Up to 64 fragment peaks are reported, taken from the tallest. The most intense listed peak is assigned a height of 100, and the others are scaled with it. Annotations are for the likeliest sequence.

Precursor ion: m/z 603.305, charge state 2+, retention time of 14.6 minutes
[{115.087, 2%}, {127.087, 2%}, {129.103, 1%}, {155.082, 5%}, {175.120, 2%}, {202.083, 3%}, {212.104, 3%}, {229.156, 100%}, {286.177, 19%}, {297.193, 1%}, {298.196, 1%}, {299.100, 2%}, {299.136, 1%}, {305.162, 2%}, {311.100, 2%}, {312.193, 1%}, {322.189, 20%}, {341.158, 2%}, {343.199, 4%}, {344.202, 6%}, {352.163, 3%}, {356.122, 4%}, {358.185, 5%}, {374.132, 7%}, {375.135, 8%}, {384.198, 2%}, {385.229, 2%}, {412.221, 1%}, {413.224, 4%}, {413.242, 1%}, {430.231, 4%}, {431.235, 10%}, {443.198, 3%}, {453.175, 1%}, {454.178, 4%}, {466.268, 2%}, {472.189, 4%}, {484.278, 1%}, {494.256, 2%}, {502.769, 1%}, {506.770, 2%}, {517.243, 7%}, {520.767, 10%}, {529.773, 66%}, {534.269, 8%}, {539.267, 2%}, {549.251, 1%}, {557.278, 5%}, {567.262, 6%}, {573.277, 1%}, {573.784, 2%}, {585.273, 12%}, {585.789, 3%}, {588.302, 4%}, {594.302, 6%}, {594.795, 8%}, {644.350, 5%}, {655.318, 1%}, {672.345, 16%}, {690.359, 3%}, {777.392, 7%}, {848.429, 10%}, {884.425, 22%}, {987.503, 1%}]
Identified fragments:
322.189	y2+
534.269	y4+
690.359	y6+
777.392	y7+
848.429	y8+
502.769	y9++
202.083	b2+
358.185	b3+
573.277	b6+
672.345	b7+
884.425	b9+
520.767	b10++
305.162	y2-NH3+
517.243	y4-NH3+
987.503	y9-NH3+
494.256	y9-NH3++
341.158	b3-NH3+
655.318	b7-NH3+
644.350	a7+
594.302	parent-H2O++
594.795	parent-NH3++
Interpretation: SNRASGVPDRF 0.99
Calculated monoisotopic mass: 1204.5949 Da
Intensity explained: 31%
Measured neutral mass: 1204.595 Da
Termini: one end was not made by the enzyme
Order taken from the database: S1-N2, P8-D9

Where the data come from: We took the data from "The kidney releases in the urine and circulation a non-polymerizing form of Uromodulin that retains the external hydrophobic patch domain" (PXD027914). Sample species: Homo sapiens. Sample details: method: Orbitrap Fusion Lumos, chymotrypsin digest, EThcD. Protein cleavage by chymotrypsin. Fragmentation mode: HCD.